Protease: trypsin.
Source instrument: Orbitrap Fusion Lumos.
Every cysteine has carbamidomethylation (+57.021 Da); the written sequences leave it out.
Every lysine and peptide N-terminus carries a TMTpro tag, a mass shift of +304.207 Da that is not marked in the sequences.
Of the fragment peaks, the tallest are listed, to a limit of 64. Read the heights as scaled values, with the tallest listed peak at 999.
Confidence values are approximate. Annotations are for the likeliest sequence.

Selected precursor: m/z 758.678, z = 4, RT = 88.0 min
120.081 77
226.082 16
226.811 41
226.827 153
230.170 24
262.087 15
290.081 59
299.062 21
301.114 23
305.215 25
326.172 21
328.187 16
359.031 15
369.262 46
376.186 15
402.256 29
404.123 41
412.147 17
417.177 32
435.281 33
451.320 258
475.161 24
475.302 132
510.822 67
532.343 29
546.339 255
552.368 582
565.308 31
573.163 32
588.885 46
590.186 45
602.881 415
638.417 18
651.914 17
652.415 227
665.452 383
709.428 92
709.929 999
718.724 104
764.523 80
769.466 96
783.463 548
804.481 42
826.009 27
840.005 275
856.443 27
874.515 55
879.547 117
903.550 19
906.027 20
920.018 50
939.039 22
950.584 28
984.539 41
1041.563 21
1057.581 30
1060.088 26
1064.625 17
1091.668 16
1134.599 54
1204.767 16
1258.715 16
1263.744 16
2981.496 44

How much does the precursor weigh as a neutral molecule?
Applying (m/z − 1.00728) × 4 yields 3030.683 Da.

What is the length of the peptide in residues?
19 residues in total.

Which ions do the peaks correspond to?
y1 451.320, y2 552.368, y3 665.452, y4 764.523, y5 879.547, y6 950.584, y7 1064.625, b1++ 369.262, b3++ 475.302, b4++ 510.822, b5 1091.668, b5++ 546.339, b6++ 602.881, b7++ 652.415, b8++ 709.929, b9++ 783.463, b10++ 840.005, b11++ 920.018, b12++ 984.539, b13++ 1041.563, b15++ 1134.599, int(CE-CO) 262.087, int(CE) 290.081, int(NAD) 301.114, int(LVD) 328.187, int(DFL) 376.186, int(CEN) 404.123, int(CENA) 475.161, Imm-F 120.081, tag ion 305.215

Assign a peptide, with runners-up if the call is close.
{"KPDAALVDFLCENADVITK": "confident"}

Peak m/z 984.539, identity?
m/z 984.539 corresponds to b12++, i.e. the first 12 residues (KPDAALVDFLCE), charge 2+.

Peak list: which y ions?
y1, y2, y3, y4, y5, y6 and y7.